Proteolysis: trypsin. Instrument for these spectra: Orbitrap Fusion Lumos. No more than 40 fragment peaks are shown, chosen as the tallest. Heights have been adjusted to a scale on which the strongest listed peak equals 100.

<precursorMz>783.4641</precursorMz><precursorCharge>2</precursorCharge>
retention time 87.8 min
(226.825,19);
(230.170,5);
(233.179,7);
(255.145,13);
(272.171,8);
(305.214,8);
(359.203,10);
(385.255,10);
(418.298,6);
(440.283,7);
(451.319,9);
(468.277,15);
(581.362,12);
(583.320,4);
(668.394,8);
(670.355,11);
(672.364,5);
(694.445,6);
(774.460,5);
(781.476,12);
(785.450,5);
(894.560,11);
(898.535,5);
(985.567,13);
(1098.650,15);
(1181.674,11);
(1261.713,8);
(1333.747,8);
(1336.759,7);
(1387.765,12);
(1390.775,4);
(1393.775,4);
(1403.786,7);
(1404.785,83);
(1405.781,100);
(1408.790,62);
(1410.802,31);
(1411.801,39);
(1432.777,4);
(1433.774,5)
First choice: [+304.2071]-YLSLLTGELPR
Chance of being right: 99%
Elemental formula: C66[13C]7H121N15[15N]2O20 | Matched intensity: 26% | Backbone bonds with an ion: 7 of 10 | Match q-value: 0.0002
What each peak is:
| m/z | ion |
|---|---|
| 272.171 | y2 |
| 385.255 | y3 |
| 672.364 | y6 |
| 785.450 | y7 |
| 898.535 | y8 |
| 985.567 | y9 |
| 1098.650 | y10 |
| 468.277 | b1 |
| 581.362 | b2 |
| 668.394 | b3 |
| 781.476 | b4 |
| 894.560 | b5 |
| 1181.674 | b8 |
| 255.145 | y2-17 |
| 440.283 | a1 |
| 774.460 | prec-18^2+ |
| 305.214 | cleaved tag |